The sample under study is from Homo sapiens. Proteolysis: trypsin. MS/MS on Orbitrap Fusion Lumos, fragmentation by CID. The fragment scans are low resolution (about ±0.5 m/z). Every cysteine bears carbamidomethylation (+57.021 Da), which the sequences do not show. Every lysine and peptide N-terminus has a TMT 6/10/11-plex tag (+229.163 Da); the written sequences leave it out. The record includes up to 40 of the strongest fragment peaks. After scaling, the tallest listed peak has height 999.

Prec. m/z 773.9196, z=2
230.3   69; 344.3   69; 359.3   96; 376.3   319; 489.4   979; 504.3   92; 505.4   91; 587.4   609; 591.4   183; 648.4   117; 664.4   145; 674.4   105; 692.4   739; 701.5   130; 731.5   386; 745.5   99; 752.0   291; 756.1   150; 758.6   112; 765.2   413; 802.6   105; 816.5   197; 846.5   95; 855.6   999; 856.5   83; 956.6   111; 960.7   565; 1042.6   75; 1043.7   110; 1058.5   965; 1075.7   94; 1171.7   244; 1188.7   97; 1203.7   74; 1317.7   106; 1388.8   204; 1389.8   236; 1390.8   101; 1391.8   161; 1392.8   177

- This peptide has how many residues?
  10 amino acid residues.

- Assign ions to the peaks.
  y1 at 376.3, y2 at 489.4, y4 at 701.5, y5 at 758.6, y6 at 855.6, y7 at 956.6, y8 at 1043.7, y9 at 1203.7, b1 at 344.3, b2 at 504.3, b3 at 591.4, b4 at 692.4, b6 at 846.5, b8 at 1058.5, b9 at 1171.7, y1-NH3 at 359.3, y3-NH3 at 587.4, b4-H2O at 674.4, a4 at 664.4, precursor-H2O^2 at 765.2, y6 iso1 at 856.5

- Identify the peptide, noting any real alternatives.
  1. NCSTPGPDIK, very strong

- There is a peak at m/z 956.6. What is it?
  At m/z 956.6 the ion is y7, which denotes the last 7 residues (TPGPDIK), charge 1+.